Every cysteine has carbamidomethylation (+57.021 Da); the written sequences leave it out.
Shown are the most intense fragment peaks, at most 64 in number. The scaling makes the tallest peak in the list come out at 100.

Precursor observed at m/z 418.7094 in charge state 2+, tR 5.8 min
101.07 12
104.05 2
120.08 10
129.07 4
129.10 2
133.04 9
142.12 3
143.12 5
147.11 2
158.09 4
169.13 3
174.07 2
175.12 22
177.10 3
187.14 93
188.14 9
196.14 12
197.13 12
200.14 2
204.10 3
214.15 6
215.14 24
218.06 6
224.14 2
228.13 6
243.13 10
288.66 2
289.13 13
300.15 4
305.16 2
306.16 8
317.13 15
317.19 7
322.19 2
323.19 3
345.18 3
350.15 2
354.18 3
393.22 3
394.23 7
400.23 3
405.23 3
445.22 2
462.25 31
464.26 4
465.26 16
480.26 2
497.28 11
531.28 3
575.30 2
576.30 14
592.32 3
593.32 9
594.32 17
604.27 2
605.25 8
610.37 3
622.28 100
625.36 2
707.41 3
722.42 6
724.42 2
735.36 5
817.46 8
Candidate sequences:
- TLCGVMR: 99%
Calculated monoisotopic mass: 835.4044 Da | Mass error: -0.2 ppm | Cleavages seen: 6 of 6 | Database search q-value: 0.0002 | Precursor neutral mass: 835.404 Da | Stretches of unproven order: none
Peak annotations:
101.07 12 ?
104.05 2 Imm-M
120.08 10 ?
129.07 4 ?
129.10 2 ?
133.04 9 Imm-C(cam)
142.12 3 ?
143.12 5 ?
147.11 2 ?
158.09 4 y1-NH3
169.13 3 ?
174.07 2 ?
175.12 22 y1
177.10 3 ?
187.14 93 a2
188.14 9 a2 M+1
196.14 12 ?
197.13 12 b2-H2O
200.14 2 ?
204.10 3 ?
214.15 6 ?
215.14 24 b2
218.06 6 internal CG
224.14 2 ?
228.13 6 ?
243.13 10 ?
288.66 2 ?
289.13 13 y2-NH3
300.15 4 ?
305.16 2 ?
306.16 8 y2
317.13 15 internal CGV
317.19 7 ?
322.19 2 ?
323.19 3 ?
345.18 3 ?
350.15 2 ?
354.18 3 ?
393.22 3 ?
394.23 7 ?
400.23 3 ?
405.23 3 y3
445.22 2 y4-NH3
462.25 31 y4
464.26 4 ?
465.26 16 ?
480.26 2 ?
497.28 11 ?
531.28 3 ?
575.30 2 ?
576.30 14 ?
592.32 3 ?
593.32 9 ?
594.32 17 ?
604.27 2 ?
605.25 8 y5-NH3
610.37 3 ?
622.28 100 y5
625.36 2 ?
707.41 3 ?
722.42 6 ?
724.42 2 ?
735.36 5 y6
817.46 8 ?

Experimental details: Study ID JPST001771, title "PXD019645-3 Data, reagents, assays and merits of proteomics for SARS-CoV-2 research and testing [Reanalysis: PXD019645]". Digestion protease: trypsin. Acquisition instrument: Orbitrap Fusion Lumos.